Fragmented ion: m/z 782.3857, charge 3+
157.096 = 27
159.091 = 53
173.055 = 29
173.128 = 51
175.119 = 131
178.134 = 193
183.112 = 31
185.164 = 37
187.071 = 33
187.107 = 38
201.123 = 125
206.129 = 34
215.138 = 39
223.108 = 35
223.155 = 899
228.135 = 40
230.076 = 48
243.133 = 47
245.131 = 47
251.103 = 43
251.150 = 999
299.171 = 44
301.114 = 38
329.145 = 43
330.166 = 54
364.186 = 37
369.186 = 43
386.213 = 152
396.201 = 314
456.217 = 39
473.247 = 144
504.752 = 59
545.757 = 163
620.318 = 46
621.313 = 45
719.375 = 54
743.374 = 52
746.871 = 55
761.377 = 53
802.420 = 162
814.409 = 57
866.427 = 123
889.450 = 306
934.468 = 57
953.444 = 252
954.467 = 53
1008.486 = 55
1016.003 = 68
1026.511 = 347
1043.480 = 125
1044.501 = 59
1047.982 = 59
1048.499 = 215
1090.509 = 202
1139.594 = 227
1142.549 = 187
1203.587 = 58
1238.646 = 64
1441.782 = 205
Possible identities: {"HLYSLEANDVIHSM[Oxidation]VFSPNR": 0.99}
Modified residues: oxidation on M14; Formula: C103H157N29O32S; Calculated mass: 2344.1270 Da; Precursor error: +3.5 ppm; Bond coverage: 13 of 19; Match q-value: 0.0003; Measured neutral mass: 2344.135 Da; Order not fixed by the main ion series: H1-L2, Y3-E6, N8-D9, P18-N19
Matched peaks: int(SL-CO) 173.128, y1 175.119, int(SL-H2O) 183.112, int(SL) 201.123, int(LE-CO) 215.138, int(YS-CO) 223.108, a2 223.155, int(ND) 230.076, int(LE) 243.133, int(YS) 251.103, b2 251.150, int(AND) 301.114, int(NDV) 329.145, int(SLE) 330.166, int(LYS) 364.186, y3-NH3 369.186, y3 386.213, b3-H2O 396.201, y4-NH3 456.217, y4 473.247, y9²⁺ 545.757, y5 620.318, y6 719.375, b6 743.374, y7-CH4SO 802.420, b7 814.409, y7 866.427, y8-CH4SO 889.450, y8 953.444, y18-CH4SO²⁺ 1016.003, y9-CH4SO 1026.511, b9 1043.480, y18²⁺ 1047.982, y9 1090.509, y10-CH4SO 1139.594, b10 1142.549, y10 1203.587

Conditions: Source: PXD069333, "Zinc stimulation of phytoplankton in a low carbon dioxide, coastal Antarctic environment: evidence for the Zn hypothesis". The proteins were cleaved with trypsin. What were the spectra measured on? Orbitrap Fusion.